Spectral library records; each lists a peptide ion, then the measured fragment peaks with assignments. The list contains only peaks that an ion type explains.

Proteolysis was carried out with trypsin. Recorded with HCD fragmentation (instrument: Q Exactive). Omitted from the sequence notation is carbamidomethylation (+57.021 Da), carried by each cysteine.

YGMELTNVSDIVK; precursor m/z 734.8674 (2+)
875.483 100 = y8
136.076 74 = Imm-Y
988.570 64 = y9
104.053 58 = Imm-M
1117.610 45 = y10
221.092 42 = b2
774.437 38 = y7
561.324 34 = y5
147.113 29 = y1
481.175 25 = b4
129.102 19 = y1-H2O
318.111 18 = int GME
352.131 18 = b3
660.392 18 = y6
1305.670 17 = y12
246.181 17 = y2
130.086 15 = y1-NH3
193.098 12 = a2
431.196 10 = int GMEL
474.295 9 = y4
1099.594 8 = y10-H2O
Conf.: 90%

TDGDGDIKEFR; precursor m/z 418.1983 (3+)
518.756 100 = y9^2
322.187 95 = y2
579.324 94 = y4
576.272 81 = y10^2
432.731 74 = y7^2
451.231 73 = y3
189.087 72 = a2
217.082 53 = b2
346.708 51 = y5^2
692.405 48 = y5
175.119 48 = y1
120.081 46 = Imm-F
288.083 36 = int DGD
490.246 28 = y8^2
864.450 18 = y7
199.071 17 = b2-H2O
88.040 16 = Imm-D
102.055 16 = Imm-E
567.265 15 = y10-H2O^2
Conf.: 99%

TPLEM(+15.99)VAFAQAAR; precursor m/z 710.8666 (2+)
734.393 100 = y7
833.458 66 = y8
660.343 60 = y12^2
175.119 60 = y1
171.113 53 = a2
663.356 45 = y6
678.867 40 = prec-CH4SO^2
199.108 39 = b2
312.192 37 = b3
980.497 37 = y9
1109.539 37 = y10
120.081 35 = Imm-F
441.234 35 = b4
516.290 32 = y5
317.193 31 = y3
101.071 31 = Imm-Q
1045.540 30 = y10-CH4SO
916.502 27 = y9-CH4SO
294.182 21 = b3-H2O
701.858 20 = prec-H2O^2
588.264 19 = b5
1222.621 18 = y11
340.186 17 = int PLE
687.334 17 = b6
246.155 16 = y2
445.251 16 = y4
Conf.: 99%

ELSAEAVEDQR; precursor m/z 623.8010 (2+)
215.139 100 = a2
717.352 86 = y6
1004.463 76 = y9
303.177 69 = y2
846.395 58 = y7
547.247 52 = y4
646.315 51 = y5
86.097 44 = Imm-L/I
917.434 34 = y8
312.155 31 = b3-H2O
243.133 25 = b2
175.119 19 = y1
288.119 19 = int SAE
383.193 17 = b4-H2O
418.204 17 = y3
225.122 13 = b2-H2O
512.236 12 = b5-H2O
828.383 10 = y7-H2O
102.056 10 = a1
359.157 9 = int SAEA
583.271 9 = b6-H2O
Conf.: 99%

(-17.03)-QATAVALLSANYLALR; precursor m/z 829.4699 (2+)
525.266 100 = b6
907.499 84 = y8
454.229 79 = b5
355.161 72 = b4
1020.584 56 = y9
1204.705 52 = y11
1133.668 36 = y10
820.469 30 = y7
638.351 30 = b7
426.235 25 = a5
337.150 23 = b4-H2O
749.431 16 = y6
359.239 16 = y3
175.119 16 = y1
284.124 15 = b3
327.166 12 = a4
288.203 8 = y2
751.435 7 = b8
472.325 6 = y4
266.113 5 = b3-H2O
635.389 5 = y5
136.076 5 = Imm-Y
185.128 4 = int AL
143.118 3 = int AV-CO
171.113 3 = int AV
157.134 3 = int AL-CO
890.475 3 = y8-NH3
242.150 3 = int AVA
507.256 3 = b6-H2O
1003.558 2 = y9-NH3
201.124 2 = int LS
284.196 2 = int VAL
497.271 2 = a6
838.464 2 = b9
173.092 2 = int AT
183.113 2 = int LS-H2O
173.129 2 = int LS-CO
145.098 2 = int AT-CO
Conf.: 99%